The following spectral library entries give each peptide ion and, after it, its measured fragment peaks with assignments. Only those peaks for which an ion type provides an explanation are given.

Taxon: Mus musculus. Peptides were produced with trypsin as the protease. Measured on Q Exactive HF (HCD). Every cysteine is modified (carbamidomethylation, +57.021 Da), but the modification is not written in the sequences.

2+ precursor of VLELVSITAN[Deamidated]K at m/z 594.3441
846.49, 119 [y8]; 733.41, 179 [y7]; 634.34, 254 [y6]; 434.22, 196 [y4]; 342.20, 206 [b3]
333.17, 108 [y3]; 262.14, 206 [y2]; 213.16, 486 [b2]; 185.16, 1000 [a2]; 147.11, 216 [y1]
130.09, 105 [y1-17]; 129.10, 260 [y1-18]
Estimated confidence: 0.99

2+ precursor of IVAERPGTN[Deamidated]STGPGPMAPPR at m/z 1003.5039
1637.79, 111 [b17]; 1437.67, 235 [y15]; 1184.57, 20 [b12]; 1182.54, 75 [y12]; 1164.55, 43 [y12-18]
1067.52, 1000 [y11]; 994.50, 80 [precursor-18^2+]; 980.50, 21 [y10]; 939.48, 986 [b9]; 879.45, 42 [y9]
824.45, 44 [b8]; 822.42, 44 [y8]; 797.38, 110 [y16^2+]; 796.46, 19 [a8]; 569.34, 185 [b5]
541.34, 17 [a5]; 440.26, 43 [y4]; 369.22, 181 [y3]; 352.20, 213 [y3-17]; 284.19, 20 [b3]
255.15, 24 [y2-17]; 213.16, 51 [b2]; 185.16, 47 [a2]; 175.12, 43 [y1]
Estimated confidence: 0.99

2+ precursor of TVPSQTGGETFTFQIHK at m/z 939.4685
1365.66, 393 [y12]; 1265.63, 276 [y11 M+1]; 1264.63, 218 [y11]; 1207.60, 255 [y10]; 1021.56, 268 [y8]
839.41, 371 [y15^2+]; 830.89, 209 [y15-17^2+]; 414.19, 258 [PSQT internal]; 397.26, 192 [y3]; 313.15, 355 [PSQ internal]
295.14, 792 [PSQ-18 internal]; 284.17, 1000 [y2]; 266.16, 195 [y2-18]; 251.15, 382 [IH internal]; 201.12, 565 [b2]
185.09, 207 [PS internal]; 173.13, 966 [a2]; 147.11, 250 [y1]; 129.10, 793 [y1-18]; 120.08, 323 [imm(F)]
Estimated confidence: 0.99

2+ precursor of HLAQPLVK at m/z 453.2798
660.38, 225 [b6]; 655.41, 219 [y6]; 456.32, 456 [y4]; 450.24, 1000 [b4]; 422.25, 47 [a4]
410.24, 57 [LAQP internal]; 322.19, 99 [b3]; 310.21, 170 [PLV internal]; 304.18, 140 [b3-18]; 251.15, 531 [b2]
246.18, 266 [y2]; 223.15, 683 [a2]; 211.14, 243 [PL internal]; 200.10, 109 [AQ internal]; 183.15, 197 [PL-28 internal]
147.11, 534 [y1]; 130.09, 469 [y1-17]; 129.10, 868 [y1-18]
Estimated confidence: 0.99

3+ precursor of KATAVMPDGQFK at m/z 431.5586
691.34, 904 [y6]; 594.28, 471 [y5]; 479.26, 520 [y4]; 471.29, 1000 [b5]; 453.28, 261 [b5-18]
443.30, 312 [a5]; 398.16, 402 [PDGQ internal]; 372.22, 269 [b4]; 346.17, 308 [y6^2+]; 301.11, 157 [DGQ internal]
294.18, 375 [y2]; 213.09, 221 [PD internal]; 200.14, 288 [b2]; 186.09, 177 [GQ internal]; 185.09, 139 [PD-28 internal]
183.11, 783 [b2-17]; 173.09, 191 [AT internal]; 147.11, 556 [y1]; 130.09, 377 [y1-17]; 129.10, 944 [y1-18]
120.08, 317 [imm(F)]
Estimated confidence: 0.99